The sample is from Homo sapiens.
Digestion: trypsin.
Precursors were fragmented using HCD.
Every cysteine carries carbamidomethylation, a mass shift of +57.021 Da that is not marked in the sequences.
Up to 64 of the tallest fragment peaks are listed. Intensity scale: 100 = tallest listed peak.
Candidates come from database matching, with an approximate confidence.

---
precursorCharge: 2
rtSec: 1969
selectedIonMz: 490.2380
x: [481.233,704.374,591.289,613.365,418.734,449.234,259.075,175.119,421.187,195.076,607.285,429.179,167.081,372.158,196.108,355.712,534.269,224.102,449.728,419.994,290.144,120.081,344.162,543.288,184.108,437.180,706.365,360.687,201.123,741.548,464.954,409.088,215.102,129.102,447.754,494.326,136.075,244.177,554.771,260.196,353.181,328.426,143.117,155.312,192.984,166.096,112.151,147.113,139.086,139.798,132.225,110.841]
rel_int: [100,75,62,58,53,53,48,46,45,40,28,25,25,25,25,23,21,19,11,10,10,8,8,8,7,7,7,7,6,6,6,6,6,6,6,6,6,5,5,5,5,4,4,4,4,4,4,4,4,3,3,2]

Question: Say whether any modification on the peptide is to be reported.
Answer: Yes, this peptide has oxidation on M2.

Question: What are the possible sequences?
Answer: QM[+15.9949]LGIMDR
Est. probability: 0.99

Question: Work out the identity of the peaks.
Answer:
p-H2O++ 481.233
y6 704.374
y5 591.289
b2-NH3 259.075
y1 175.119
y3 421.187
b4-NH3 429.179
b3-NH3 372.158
y4 534.269
y2 290.144

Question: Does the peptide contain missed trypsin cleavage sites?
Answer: No, none.

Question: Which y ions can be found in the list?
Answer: y1, y2, y3, y4, y5 and y6.

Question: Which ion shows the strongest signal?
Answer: Assignment for m/z 481.233: p-H2O++, i.e. the whole peptide after loss of water.